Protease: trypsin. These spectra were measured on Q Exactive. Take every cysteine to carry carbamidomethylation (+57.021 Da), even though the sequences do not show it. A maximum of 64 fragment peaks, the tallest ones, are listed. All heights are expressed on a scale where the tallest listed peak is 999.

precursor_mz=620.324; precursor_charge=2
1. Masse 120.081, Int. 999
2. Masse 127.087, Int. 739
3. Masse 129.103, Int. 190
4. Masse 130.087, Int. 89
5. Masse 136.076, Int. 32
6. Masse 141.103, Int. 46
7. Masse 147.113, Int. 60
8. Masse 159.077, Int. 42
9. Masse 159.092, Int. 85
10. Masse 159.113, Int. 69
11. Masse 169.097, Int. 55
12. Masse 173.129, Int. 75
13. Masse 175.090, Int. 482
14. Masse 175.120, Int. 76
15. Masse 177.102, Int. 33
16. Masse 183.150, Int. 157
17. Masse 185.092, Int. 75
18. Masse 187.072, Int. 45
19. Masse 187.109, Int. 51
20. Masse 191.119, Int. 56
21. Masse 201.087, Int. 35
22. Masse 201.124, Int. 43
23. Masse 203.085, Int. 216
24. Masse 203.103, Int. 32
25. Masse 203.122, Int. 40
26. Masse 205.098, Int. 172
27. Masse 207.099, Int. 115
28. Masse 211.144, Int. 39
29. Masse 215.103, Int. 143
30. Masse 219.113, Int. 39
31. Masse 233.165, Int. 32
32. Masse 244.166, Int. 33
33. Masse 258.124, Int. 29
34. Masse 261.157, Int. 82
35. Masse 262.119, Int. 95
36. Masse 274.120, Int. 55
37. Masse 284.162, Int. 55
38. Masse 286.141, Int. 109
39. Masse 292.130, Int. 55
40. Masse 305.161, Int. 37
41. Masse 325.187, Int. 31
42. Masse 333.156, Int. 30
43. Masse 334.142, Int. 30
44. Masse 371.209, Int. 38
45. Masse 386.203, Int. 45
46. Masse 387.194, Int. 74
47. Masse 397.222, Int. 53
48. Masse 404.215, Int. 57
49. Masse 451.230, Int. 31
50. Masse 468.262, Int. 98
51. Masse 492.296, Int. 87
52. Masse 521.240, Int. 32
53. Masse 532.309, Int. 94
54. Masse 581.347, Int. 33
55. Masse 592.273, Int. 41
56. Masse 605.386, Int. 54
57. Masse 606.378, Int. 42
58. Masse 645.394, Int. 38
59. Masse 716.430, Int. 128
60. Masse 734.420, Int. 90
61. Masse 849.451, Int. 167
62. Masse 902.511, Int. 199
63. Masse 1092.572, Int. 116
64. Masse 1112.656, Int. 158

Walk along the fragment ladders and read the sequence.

The neutral mass of the precursor (m/z 620.324, 2+) is 1238.633 Da.

y ladder, starting at 19.018 for water plus a proton, read from the C-terminus:
y1 175.120: +156.102 = R
y ion 492.296: +317.176 = a gap (residues unknown)
y ion 605.386: +113.090 = L/I
y ion 734.420: +129.034 = E
y ion 849.451: +115.031 = D
y ion 1092.572: +243.121 = a gap that may be D + K, or R + S (this step gives no order)
Mass difference, last y ion to MH+: 147.07 = F

b ladder as read from the N-terminus, with a proton (1.007) as the base:
b2 205.098: +204.091 = a gap that may be F + G (this step gives no order)
b3 292.130: +87.032 = S

Between the cleavages of b 205.098 and y 1092.572, by the precursor mass: 57.02 = G
Between the cleavages of b 292.130 and y 849.451, by the precursor mass: 99.07 = V

What the steps support is FGSVDEL<gap 317.176>R; they leave the rest open. Mass does not tell L from I, so L stands for either.

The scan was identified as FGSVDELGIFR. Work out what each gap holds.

Gap 317.176 -> GIF (317.174)
The peptide's calculated mass is 1238.630 Da.

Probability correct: 99%
Identified fragments:
120.081: immonium F
175.120: y1
177.102: a2
205.098: b2
274.120: b3-H2O
292.130: b3
305.161: y2-NH3
492.296: y4
605.386: y5
734.420: y6
849.451: y7
1092.572: y10
Looks chimeric with: AMVDAFNPIWALKQEK, 3+, precursor 621.00. Ions: y1 147.113, b2 203.085, y3 404.215, y4 532.309, y5 645.394, y6 716.430, y7 902.511, y9 1112.656